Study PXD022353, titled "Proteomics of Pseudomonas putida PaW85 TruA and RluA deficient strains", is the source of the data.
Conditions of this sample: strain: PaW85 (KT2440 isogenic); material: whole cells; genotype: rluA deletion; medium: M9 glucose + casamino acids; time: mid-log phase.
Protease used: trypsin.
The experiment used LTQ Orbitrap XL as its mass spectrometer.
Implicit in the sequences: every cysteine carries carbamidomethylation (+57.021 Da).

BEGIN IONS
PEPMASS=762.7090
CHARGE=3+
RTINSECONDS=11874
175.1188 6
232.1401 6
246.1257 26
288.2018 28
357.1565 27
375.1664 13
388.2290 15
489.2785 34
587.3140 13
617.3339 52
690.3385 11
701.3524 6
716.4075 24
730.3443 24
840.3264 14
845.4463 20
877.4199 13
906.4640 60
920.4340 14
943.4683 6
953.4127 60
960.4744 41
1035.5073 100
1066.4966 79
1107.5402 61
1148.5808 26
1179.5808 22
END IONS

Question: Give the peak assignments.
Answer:
y1 +R: 175.1188
y2 +G: 232.1401
y4 +GV: 388.2290
y5 +T: 489.2785
y6 +Q: 617.3339
y7 +V: 716.4075
y8 +E: 845.4463
y9 +D: 960.4744
y10 +F: 1107.5402
b7: 840.3264
b8 +L: 953.4127
b9 +L: 1066.4966
b10 +I: 1179.5808
a2: 246.1257

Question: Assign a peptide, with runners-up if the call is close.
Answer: LCDEHNALLIFDEVQTGVGR
Assignment confidence: secure, 99%